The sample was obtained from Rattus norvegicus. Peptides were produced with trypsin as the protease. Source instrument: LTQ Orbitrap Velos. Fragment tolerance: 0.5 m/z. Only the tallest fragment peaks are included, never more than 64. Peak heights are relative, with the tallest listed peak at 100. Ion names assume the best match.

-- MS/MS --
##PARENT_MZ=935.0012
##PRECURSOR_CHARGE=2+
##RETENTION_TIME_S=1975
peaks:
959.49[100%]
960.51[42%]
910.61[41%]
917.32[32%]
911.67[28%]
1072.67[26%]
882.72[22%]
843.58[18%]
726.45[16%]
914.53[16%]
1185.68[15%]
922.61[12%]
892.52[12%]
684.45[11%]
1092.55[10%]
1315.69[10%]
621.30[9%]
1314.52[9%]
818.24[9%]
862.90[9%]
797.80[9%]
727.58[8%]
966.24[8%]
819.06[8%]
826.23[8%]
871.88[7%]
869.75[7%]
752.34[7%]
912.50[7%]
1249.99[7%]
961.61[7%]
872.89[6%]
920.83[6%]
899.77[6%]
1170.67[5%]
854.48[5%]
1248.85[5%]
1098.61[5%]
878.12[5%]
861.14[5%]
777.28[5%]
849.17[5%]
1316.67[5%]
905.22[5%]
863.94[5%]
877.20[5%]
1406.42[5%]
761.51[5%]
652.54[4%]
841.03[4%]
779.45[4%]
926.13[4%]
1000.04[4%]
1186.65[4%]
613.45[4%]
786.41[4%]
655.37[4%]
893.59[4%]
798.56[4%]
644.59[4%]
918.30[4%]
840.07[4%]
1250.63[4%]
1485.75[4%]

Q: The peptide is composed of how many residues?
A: Residues: 16.

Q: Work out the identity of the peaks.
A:
  621.30 y5
  959.49 y8
  1072.67 y9
  1185.68 y10
  684.45 b6
  910.61 b8
  1248.85 b11
  818.24 b14++
  882.72 b15++
  892.52 b8-H2O
  926.13 parent-H2O++
  911.67 b8 isotope
  960.51 y8 isotope
  1186.65 y10 isotope

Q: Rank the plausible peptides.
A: IAKELEIIPLQRDDES
Certainty: 0.99